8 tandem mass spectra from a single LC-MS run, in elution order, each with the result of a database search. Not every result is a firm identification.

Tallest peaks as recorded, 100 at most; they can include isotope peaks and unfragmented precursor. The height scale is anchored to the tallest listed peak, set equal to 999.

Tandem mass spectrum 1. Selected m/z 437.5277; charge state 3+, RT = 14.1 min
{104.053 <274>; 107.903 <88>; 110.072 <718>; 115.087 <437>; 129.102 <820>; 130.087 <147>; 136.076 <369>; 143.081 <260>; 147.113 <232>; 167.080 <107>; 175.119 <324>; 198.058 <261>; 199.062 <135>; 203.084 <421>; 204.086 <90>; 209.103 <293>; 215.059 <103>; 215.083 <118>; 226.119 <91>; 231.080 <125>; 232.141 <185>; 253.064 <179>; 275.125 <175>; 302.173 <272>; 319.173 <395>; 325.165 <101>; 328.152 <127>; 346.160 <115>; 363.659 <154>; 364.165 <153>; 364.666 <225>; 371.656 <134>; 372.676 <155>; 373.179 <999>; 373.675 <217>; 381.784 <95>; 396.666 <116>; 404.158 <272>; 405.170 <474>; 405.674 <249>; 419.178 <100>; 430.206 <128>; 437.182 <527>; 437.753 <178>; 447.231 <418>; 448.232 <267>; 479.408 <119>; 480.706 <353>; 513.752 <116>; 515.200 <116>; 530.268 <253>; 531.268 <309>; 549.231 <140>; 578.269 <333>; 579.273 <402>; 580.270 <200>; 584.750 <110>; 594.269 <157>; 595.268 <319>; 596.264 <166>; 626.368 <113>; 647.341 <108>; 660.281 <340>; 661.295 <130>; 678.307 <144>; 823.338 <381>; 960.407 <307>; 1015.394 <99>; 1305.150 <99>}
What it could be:
* AAAHHYGAQC[Carbamidomethyl]D[Dehydrated]K, 90%
Formula: C55H79N19O17S
From protein: NADH dehydrogenase [ubiquinone] 1 alpha subcomplex subunit 8 (Ndufa8, Q9DCJ5)
Order not fixed by the main ion series: G7-Q9, C10-D11
Explained peaks:
immonium H: 110.072
a2: 115.087
y1-H2O: 129.102
y1-NH3: 130.087
immonium Y: 136.076
b2: 143.081
y1: 147.113
y2-H2O: 226.119
int AHH: 346.160
y3: 404.158
y8++: 480.706
y9++: 549.231
y10++: 584.750
y6: 660.281
y7: 823.338
y8: 960.407

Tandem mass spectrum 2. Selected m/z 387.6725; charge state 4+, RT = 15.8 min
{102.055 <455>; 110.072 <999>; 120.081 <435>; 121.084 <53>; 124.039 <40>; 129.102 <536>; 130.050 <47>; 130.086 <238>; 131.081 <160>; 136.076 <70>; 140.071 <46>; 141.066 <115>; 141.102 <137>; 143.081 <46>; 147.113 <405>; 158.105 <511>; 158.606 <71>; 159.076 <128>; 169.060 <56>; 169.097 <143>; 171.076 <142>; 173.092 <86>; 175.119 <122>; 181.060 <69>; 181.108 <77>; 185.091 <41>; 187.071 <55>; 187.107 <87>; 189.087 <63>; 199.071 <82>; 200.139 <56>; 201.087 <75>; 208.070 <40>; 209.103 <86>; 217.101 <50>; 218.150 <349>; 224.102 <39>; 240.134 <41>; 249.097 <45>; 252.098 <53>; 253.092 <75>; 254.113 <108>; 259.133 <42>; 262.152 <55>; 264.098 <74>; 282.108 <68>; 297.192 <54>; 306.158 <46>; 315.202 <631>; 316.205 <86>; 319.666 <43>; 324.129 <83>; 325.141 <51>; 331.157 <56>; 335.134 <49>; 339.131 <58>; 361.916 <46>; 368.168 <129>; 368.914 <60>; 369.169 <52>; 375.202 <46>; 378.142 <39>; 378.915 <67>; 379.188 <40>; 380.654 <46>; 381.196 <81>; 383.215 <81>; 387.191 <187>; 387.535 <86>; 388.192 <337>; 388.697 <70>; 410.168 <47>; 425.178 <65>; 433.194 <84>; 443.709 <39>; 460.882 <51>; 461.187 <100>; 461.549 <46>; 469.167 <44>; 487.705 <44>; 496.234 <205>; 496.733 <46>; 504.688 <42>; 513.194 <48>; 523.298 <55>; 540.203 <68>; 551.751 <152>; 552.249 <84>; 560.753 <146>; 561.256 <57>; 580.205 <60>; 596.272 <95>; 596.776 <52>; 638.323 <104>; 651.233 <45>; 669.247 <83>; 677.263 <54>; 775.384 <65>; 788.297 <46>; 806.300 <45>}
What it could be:
* GET[Dehydrated]SAESEHDAHPAK, 65%
* GE[Dehydrated]TSAESEHDAHPAK, 15%
These differ only in where the modification sits.
From protein: Na(+)/H(+) exchange regulatory cofactor NHE-RF3 (Pdzk1, Q9JIL4)
Explained peaks (best match):
immonium E: 102.055
immonium H: 110.072
y1-H2O: 129.102
y1-NH3: 130.086
int PA-CO: 141.102
int T[Dehydrated]S-CO: 143.081
y1: 147.113
y3++: 158.105
y3++ 13C: 158.606
a2: 159.076
b2-H2O: 169.060
int PA: 169.097
int T[Dehydrated]S: 171.076
int AE-CO: 173.092
int AH-CO: 181.108
b2: 187.071
y2-H2O: 200.139
int AE: 201.087
int AH: 209.103
y2: 218.150
b3-H2O: 252.098
int HD: 253.092
y7+++: 259.133
y5++: 262.152
y3-H2O: 297.192
int AHP: 306.158
y3: 315.202
y3 13C: 316.205
y6++: 319.666
int HDA: 324.129
y9+++: 331.157
b4-H2O: 339.131
y7-H2O++: 379.188
b5-H2O: 410.168
y8-H2O++: 443.709
int HDAH: 461.187
int SEHD: 469.167
y9++: 496.234
y9++ 13C: 496.733
b10++: 513.194
y5: 523.298
y10-H2O++: 551.751
y10-H2O++ 13C: 552.249
y10++: 560.753
y10++ 13C: 561.256
y11++: 596.272
y11++ 13C: 596.776
y6: 638.323
y7: 775.384

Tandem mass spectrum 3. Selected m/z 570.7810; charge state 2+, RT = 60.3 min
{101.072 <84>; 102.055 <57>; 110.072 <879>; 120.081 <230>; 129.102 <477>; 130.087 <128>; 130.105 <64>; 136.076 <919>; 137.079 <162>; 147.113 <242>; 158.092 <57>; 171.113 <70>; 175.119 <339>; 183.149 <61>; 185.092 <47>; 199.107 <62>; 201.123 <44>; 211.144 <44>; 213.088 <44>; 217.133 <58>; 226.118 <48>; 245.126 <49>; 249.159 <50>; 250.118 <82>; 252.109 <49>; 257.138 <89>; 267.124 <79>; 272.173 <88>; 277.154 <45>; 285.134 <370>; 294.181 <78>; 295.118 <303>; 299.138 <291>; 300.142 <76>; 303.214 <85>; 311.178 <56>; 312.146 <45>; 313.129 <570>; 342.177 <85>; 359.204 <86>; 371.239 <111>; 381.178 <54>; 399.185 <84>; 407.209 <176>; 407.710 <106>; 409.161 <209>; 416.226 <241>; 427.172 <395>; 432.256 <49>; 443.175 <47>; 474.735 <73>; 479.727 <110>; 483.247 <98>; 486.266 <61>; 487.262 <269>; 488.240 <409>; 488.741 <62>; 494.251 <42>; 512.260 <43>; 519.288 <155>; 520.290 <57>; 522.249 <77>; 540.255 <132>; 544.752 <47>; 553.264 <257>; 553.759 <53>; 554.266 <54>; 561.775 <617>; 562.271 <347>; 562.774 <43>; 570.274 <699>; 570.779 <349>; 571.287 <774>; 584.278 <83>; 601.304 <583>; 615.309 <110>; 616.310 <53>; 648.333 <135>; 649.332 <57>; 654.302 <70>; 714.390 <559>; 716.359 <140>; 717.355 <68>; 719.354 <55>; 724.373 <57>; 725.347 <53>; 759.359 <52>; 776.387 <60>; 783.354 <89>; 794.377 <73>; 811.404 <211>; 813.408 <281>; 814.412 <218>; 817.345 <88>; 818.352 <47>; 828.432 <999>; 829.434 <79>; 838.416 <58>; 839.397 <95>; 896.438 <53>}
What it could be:
* [Formyl]-FHNLNAGPSR, 85%
Formula: C49H73N17O15
From protein: Glycerol-3-phosphate dehydrogenase, mitochondrial (Gpd2, Q64521)
Order not fixed by the main ion series: P8-S9
Explained peaks:
immonium H: 110.072
immonium F: 120.081
y1-NH3: 158.092
y1: 175.119
int PS: 185.092
int AGP: 226.118
y2-NH3: 245.126
int HN: 252.109
a2: 285.134
b2-H2O: 295.118
b2: 313.129
y3-NH3: 342.177
y3: 359.204
b3-H2O: 409.161
y4: 416.226
b3: 427.172
y9-NH3++: 474.735
y9++: 483.247
y5: 487.262
a4: 512.260
b4-H2O: 522.249
b4: 540.255
prec-H2O++: 561.775
prec++: 570.779
y6-NH3: 584.278
y6: 601.304
b5: 654.302
y7: 714.390
y8-NH3: 811.404
y8: 828.432
y8 13C: 829.434

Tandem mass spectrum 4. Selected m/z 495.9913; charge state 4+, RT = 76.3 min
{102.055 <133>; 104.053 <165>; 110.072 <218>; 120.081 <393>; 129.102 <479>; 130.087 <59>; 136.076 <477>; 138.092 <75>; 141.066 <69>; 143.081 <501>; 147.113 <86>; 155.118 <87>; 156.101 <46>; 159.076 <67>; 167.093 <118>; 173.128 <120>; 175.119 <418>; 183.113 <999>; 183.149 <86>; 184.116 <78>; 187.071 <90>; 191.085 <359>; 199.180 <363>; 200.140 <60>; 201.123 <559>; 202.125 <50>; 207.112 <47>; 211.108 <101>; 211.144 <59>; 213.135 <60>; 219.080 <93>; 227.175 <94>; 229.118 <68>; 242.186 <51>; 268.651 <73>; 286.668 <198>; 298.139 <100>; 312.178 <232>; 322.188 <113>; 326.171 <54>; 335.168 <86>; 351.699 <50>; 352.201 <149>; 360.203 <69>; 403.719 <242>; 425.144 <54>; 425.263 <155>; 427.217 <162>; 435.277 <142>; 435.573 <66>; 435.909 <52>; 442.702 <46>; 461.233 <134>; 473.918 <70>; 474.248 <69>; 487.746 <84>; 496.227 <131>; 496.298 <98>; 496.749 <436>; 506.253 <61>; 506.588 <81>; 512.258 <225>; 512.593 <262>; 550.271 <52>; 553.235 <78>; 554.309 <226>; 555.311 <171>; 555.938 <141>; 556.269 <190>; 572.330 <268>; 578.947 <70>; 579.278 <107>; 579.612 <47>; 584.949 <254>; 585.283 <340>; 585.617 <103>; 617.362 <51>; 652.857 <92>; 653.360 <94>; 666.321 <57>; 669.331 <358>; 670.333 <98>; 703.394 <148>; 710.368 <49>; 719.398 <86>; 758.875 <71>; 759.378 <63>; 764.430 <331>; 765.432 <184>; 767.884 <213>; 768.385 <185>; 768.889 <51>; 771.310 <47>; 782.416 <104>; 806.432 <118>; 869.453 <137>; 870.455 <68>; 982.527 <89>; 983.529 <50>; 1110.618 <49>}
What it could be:
* EVSMDDH[Carbamidomethyl]KLSLDELHR, 60%
* EVSMDDHK[Carbamidomethyl]LSLDELHR, 25%
These differ only in where the modification sits.
From protein: Sodium/potassium-transporting ATPase subunit alpha-1 (Atp1a1, Q8VDN2)
Explained peaks (best match):
a1: 102.055
immonium M: 104.053
immonium H: 110.072
y1: 175.119
a2: 201.123
a2 13C: 202.125
b2-H2O: 211.108
y3++: 213.135
b2: 229.118
y4-H2O++: 268.651
b3-H2O: 298.139
y2: 312.178
y5++: 335.168
int DDH[Carbamidomethyl]: 425.144
y3: 425.263
y10+++: 435.573
y10+++ 13C: 435.909
y11+++: 473.918
y11+++ 13C: 474.248
y12+++: 512.258
y12+++ 13C: 512.593
int DDH[Carbamidomethyl]K: 553.235
y4: 554.309
y4 13C: 555.311
y13+++: 555.938
y13+++ 13C: 556.269
y14+++: 584.949
y14+++ 13C: 585.283
y14+++ 13C2: 585.617
y10++: 652.857
y10++ 13C: 653.360
y5: 669.331
y5 13C: 670.333
y11++: 710.368
y12-H2O++: 758.875
y12-H2O++ 13C: 759.378
y12++: 767.884
y12++ 13C: 768.385
y12++ 13C2: 768.889
y6: 782.416
y7: 869.453
y7 13C: 870.455
y8: 982.527
y8 13C: 983.529
y9: 1110.618

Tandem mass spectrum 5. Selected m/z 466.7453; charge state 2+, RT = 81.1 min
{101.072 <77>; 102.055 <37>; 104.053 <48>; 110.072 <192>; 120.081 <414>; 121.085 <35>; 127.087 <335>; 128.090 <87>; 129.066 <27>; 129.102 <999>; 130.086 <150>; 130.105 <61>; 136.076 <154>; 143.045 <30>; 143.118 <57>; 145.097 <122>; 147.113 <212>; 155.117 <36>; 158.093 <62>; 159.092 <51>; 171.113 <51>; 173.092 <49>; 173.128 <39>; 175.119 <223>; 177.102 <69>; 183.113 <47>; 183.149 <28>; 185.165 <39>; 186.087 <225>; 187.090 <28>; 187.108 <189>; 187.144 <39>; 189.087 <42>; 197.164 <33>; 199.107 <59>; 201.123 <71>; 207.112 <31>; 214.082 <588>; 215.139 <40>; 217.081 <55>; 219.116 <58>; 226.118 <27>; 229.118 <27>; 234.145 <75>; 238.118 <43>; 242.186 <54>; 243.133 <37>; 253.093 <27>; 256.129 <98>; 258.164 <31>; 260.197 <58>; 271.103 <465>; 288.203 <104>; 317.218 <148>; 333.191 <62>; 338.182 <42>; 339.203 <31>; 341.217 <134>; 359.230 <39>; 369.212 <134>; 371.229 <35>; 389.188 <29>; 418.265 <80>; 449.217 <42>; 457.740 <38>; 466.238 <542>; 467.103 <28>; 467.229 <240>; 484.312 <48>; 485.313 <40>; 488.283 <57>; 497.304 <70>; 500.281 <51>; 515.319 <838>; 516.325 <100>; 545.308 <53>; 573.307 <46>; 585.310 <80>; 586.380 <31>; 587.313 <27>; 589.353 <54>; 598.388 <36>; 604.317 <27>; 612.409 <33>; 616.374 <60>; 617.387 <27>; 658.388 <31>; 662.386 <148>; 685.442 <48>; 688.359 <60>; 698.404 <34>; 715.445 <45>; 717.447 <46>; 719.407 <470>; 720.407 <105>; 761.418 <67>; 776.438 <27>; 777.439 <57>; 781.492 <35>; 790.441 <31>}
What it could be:
* [Formyl]-GGAGFPTGLK, 90%
Formula: C42H65N11O13
From protein: NADH dehydrogenase [ubiquinone] flavoprotein 1, mitochondrial (Ndufv1, Q91YT0)
Order not fixed by the main ion series: G1-G2
Explained peaks:
int GA-CO: 101.072
immonium F: 120.081
immonium F 13C: 121.085
int GA: 129.066
y1-H2O: 129.102
y1-NH3: 130.086
y1-H2O 13C: 130.105
b2: 143.045
int GL-CO: 143.118
y1: 147.113
int GL: 171.113
a3: 186.087
a3 13C: 187.090
int PT: 199.107
b3: 214.082
int PTG-H2O: 238.118
y2-H2O: 242.186
b4-H2O: 253.093
int PTG: 256.129
y5++: 258.164
y2: 260.197
b4: 271.103
y3: 317.218
int PTGL: 369.212
y4: 418.265
prec-H2O++: 457.740
y5-H2O: 497.304
y5: 515.319
y5 13C: 516.325
y6: 662.386
y7: 719.407
y7 13C: 720.407
y8: 790.441

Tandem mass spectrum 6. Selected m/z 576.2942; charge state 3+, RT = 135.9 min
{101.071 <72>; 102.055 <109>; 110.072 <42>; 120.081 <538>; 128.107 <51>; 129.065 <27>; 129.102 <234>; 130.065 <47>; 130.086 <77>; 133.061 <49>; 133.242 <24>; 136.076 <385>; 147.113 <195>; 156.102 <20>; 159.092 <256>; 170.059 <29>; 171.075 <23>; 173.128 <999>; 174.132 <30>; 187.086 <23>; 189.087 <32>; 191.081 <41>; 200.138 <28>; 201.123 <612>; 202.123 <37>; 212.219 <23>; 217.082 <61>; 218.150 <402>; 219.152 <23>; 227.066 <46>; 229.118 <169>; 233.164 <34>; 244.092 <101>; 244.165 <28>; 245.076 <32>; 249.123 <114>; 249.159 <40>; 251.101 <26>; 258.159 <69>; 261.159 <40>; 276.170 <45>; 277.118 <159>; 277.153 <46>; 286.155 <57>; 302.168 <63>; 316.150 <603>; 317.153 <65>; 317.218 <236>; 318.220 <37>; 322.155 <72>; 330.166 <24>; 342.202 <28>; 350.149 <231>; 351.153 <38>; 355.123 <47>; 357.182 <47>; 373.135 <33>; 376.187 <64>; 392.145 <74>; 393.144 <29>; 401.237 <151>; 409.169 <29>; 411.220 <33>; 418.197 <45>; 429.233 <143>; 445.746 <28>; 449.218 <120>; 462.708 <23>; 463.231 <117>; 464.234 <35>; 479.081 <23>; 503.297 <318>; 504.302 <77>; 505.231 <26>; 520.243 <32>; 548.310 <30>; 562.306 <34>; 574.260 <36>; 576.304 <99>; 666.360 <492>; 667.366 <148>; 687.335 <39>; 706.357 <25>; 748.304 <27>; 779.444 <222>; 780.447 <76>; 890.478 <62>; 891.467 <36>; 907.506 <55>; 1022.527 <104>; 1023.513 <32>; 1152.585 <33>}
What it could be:
* SLDIFEDQLYWVAK, 99%
Formula: C82H119N17O24
From protein: Low-density lipoprotein receptor-related protein 2 (Lrp2, A2ARV4)
Order not fixed by the main ion series: S1-L2, F5-E6
Explained peaks:
immonium Q: 101.071
immonium E: 102.055
immonium F: 120.081
y1-H2O: 129.102
y1-NH3: 130.086
immonium Y: 136.076
y1: 147.113
immonium W: 159.092
a2: 173.128
a2 13C: 174.132
y2-H2O: 200.138
b2: 201.123
int ED-CO: 217.082
y2: 218.150
y2 13C: 219.152
int ED-H2O: 227.066
int LD: 229.118
int IF-CO: 233.164
int DQ: 244.092
int ED: 245.076
int FE-CO: 249.123
int LY-CO: 249.159
int WV-CO: 258.159
int IF: 261.159
int FE: 277.118
int LY: 277.153
int WV: 286.155
b3: 316.150
b3 13C: 317.153
y3: 317.218
y3 13C: 318.220
int YW-CO: 322.155
int LDI: 342.202
int YW: 350.149
int YW 13C: 351.153
int EDQ-H2O: 355.123
int EDQ: 373.135
int DIF: 376.187
int FED: 392.145
a4: 401.237
b4-H2O: 411.220
b4: 429.233
y7-NH3++: 445.746
int YWV: 449.218
int LYW: 463.231
int LYW 13C: 464.234
y4: 503.297
y4 13C: 504.302
int DIFE: 505.231
int DQLY: 520.243
int LYWV: 562.306
y5: 666.360
y5 13C: 667.366
b6-H2O: 687.335
y6: 779.444
y6 13C: 780.447
y7-NH3: 890.478
y7: 907.506
y8: 1022.527

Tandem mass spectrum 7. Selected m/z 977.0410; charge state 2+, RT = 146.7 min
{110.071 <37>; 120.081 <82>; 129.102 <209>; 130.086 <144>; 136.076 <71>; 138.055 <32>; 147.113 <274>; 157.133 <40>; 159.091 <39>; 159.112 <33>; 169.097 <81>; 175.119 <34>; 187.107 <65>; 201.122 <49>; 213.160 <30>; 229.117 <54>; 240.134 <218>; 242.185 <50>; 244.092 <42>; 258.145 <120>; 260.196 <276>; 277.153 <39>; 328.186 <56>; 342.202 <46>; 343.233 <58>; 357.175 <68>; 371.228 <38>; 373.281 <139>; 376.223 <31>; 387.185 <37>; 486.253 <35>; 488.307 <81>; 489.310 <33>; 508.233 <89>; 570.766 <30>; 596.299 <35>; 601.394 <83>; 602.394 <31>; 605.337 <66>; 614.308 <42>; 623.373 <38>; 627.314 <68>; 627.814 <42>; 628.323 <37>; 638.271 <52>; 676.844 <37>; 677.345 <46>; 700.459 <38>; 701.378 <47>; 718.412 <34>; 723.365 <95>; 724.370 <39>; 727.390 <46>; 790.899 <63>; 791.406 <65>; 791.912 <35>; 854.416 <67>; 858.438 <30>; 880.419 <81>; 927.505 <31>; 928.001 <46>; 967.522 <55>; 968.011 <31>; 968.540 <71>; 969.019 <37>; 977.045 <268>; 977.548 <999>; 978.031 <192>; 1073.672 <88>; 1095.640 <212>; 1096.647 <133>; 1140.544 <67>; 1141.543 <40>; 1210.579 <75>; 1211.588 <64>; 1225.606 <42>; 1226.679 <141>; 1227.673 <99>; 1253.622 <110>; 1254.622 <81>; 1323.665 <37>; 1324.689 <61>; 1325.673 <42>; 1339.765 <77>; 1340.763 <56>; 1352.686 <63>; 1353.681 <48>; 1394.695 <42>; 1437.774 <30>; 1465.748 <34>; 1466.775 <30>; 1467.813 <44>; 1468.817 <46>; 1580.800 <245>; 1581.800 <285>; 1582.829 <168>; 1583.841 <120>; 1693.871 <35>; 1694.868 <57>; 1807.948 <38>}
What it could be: not identified

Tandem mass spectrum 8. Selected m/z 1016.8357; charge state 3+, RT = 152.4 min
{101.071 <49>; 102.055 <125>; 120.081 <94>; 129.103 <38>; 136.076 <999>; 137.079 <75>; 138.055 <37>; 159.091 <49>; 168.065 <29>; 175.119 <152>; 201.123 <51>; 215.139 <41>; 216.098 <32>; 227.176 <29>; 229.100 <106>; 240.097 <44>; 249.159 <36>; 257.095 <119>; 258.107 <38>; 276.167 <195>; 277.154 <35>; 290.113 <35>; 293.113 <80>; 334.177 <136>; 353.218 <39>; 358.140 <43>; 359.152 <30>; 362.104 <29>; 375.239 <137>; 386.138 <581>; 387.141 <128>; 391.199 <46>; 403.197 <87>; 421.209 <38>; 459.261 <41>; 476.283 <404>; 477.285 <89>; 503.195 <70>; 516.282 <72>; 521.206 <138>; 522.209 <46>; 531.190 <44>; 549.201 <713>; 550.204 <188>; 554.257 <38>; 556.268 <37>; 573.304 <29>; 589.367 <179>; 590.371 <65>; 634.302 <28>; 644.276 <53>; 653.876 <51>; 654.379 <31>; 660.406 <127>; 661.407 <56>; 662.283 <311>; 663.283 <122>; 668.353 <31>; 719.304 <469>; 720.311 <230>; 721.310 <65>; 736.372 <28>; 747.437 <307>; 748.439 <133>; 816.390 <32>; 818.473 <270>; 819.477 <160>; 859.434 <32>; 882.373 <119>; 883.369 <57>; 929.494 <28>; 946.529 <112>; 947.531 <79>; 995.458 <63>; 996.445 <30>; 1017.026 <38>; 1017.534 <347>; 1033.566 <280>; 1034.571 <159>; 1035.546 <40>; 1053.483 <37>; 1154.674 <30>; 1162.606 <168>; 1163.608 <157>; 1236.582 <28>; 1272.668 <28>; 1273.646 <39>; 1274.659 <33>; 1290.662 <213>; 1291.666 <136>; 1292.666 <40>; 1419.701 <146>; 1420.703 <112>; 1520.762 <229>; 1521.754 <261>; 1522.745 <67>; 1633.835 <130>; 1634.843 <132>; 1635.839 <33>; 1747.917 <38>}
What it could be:
* C[Pyro-carbamidomethyl]LEYLGYLGYSILTEQESQASAITVTR, 75%
Explained peaks:
immonium Q: 101.071
immonium E: 102.055
immonium Y: 136.076
immonium Y 13C: 137.079
y1: 175.119
int SI: 201.123
int LT: 215.139
int SQ: 216.098
int IL: 227.176
a2: 229.100
int EQ-H2O: 240.097
int YL-CO: 249.159
b2: 257.095
int EQ: 258.107
y2: 276.167
int YL: 277.154
int EY: 293.113
int YLG: 334.177
a3: 358.140
y3: 375.239
b3: 386.138
b3 13C: 387.141
int GYLG: 391.199
int LGYS: 421.209
y4-NH3: 459.261
y4: 476.283
y4 13C: 477.285
a4: 521.206
a4 13C: 522.209
b4-H2O: 531.190
b4: 549.201
b4 13C: 550.204
y5: 589.367
y5 13C: 590.371
b5-H2O: 644.276
y6: 660.406
y6 13C: 661.407
b5: 662.283
b5 13C: 663.283
b6: 719.304
b6 13C: 720.311
b6 13C2: 721.310
y7: 747.437
y7 13C: 748.439
y8: 818.473
y8 13C: 819.477
b7: 882.373
b7 13C: 883.369
y9-NH3: 929.494
y9: 946.529
y9 13C: 947.531
b8: 995.458
y10: 1033.566
y10 13C: 1034.571
y11: 1162.606
y11 13C: 1163.608
y12-H2O: 1272.668
y12-NH3: 1273.646
y12-NH3 13C: 1274.659
y12: 1290.662
y12 13C: 1291.666
y12 13C2: 1292.666
y13: 1419.701
y13 13C: 1420.703
y14: 1520.762
y14 13C: 1521.754
y14 13C2: 1522.745
y15: 1633.835
y15 13C: 1634.843
y15 13C2: 1635.839

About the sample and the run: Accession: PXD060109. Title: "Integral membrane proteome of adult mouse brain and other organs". Source species: Mus musculus. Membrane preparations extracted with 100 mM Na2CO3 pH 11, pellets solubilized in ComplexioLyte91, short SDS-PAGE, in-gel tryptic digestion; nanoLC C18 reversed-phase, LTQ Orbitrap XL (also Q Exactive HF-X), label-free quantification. Recorded for this sample: genotype: wild type; material: kidney; extract: integral membrane fraction (carbonate-extracted); time: adult. Protease used: trypsin.